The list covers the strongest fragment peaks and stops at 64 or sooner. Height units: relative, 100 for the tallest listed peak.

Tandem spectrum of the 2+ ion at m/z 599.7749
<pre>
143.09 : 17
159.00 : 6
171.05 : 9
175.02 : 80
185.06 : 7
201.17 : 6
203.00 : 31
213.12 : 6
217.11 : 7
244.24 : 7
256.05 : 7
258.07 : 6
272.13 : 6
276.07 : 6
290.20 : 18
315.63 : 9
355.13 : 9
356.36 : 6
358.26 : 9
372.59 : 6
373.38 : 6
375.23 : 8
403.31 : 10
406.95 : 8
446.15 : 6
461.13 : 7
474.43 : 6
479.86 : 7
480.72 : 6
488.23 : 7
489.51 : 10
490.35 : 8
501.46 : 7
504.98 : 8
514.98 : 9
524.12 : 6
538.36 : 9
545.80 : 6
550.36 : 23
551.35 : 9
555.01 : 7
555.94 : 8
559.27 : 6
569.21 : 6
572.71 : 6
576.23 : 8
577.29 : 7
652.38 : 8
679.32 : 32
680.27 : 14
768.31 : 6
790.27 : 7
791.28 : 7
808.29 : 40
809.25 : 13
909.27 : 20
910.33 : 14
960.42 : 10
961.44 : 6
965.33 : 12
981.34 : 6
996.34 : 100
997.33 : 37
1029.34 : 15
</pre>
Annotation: y3 +LDR (403.31), y4 +F (550.36), y5 +E (679.32), y6 +E (808.29), y8 +ST (996.34), b2 +AM (203.00), y6-H2O (790.27), y6-NH3 (791.28), b2-H2O (185.06), a7 (768.31), y1 or a2 (175.02), y2 or b3 (290.20), y7 or b8 (909.27), y4 M+1 (551.35), y5 M+1 (680.27), y6 M+1 (809.25), y8 M+1 (997.33)
Possible peptides:
  AMSTEEFLDR, probability 0.99
Modifications: none
Chemical formula: C50H79N13O19S
Explained intensity: 56%
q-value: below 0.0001
Source protein: Metallo-beta-lactamase domain protein (HMPREF0389_01405, D6GTG7)
Precursor neutral mass: 1197.535 Da

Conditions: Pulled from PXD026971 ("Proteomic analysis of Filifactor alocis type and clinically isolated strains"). The sample was prepared from Filifactor alocis. The study compares the whole proteomes of a Filifactor alocis reference strain and nine clinical oral isolates by label-free quantification, in triplicate cultures per strain. Strains carrying the RTX toxin gene ftxA are compared with strains lacking it. Conditions of this sample: material: cells; medium: fastidious anaerobe agar; time: 3 days; extract: tryptic digest (PreOmics iST). Protease for the digest: trypsin. MS/MS on Orbitrap Fusion, fragmentation by HCD. MS2 resolution: low (0.5 m/z tolerance).